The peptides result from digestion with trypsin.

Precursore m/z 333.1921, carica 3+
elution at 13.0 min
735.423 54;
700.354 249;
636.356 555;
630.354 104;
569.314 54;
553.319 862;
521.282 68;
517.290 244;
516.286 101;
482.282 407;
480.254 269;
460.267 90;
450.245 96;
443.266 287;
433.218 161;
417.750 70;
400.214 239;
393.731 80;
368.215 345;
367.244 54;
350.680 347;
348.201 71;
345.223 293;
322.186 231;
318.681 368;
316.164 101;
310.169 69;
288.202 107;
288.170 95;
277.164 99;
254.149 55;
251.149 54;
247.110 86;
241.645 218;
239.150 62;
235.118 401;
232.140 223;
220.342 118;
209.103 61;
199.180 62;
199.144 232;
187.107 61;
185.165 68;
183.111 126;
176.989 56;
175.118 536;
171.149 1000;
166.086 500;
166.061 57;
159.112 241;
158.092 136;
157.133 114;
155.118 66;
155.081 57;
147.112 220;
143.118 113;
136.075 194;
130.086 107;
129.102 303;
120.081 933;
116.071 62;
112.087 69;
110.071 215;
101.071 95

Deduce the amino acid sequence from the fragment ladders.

The precursor, m/z 333.1921 with charge state 3+, has neutral mass 996.554 Da.

y-ion series, C-terminus onward, starting at 19.018 (water plus a proton):
y1 175.118: +156.100 = R
y2 232.140: +57.022 = G
y3 345.223: +113.083 = L/I
y4 482.282: +137.059 = H
y5 553.319: +71.037 = A
y6 700.354: +147.035 = M(+15.99)
What remains between the final y ion and the whole peptide (MH+)? 297.21 = an unassigned stretch

Starting from a proton (1.007), the b series reads from the N-terminus:
b2 199.144: +198.137 = possibly V + V
b(n) 516.286: +317.142 = an unassigned stretch

From b 199.144, y 700.354 and the neutral mass: 99.07 = V

Sequence with mass gaps: <gap 198.137>VM(ox)AHLGR. Any L could be I.

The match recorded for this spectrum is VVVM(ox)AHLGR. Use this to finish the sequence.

198.137 = VV (calculated 198.137)
Total: 996.554 Da calculated, 996.554 Da from the precursor.

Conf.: firm, 99%
Peak identities:
| m/z | ion |
|---|---|
| 110.071 | immonium H |
| 112.087 | immonium R-NH3 |
| 158.092 | y1-NH3 |
| 171.149 | a2 |
| 175.118 | y1 |
| 199.144 | b2 |
| 232.140 | y2 |
| 241.645 | y4++ |
| 277.164 | y5++ |
| 318.681 | y6-CH4SO++ |
| 322.186 | internal AHL |
| 345.223 | y3 |
| 350.680 | y6++ |
| 368.215 | y7-CH4SO++ |
| 400.214 | y7++ |
| 482.282 | y4 |
| 516.286 | b5 |
| 553.319 | y5 |
| 636.356 | y6-CH4SO |
| 700.354 | y6 |
| 735.423 | y7-CH4SO |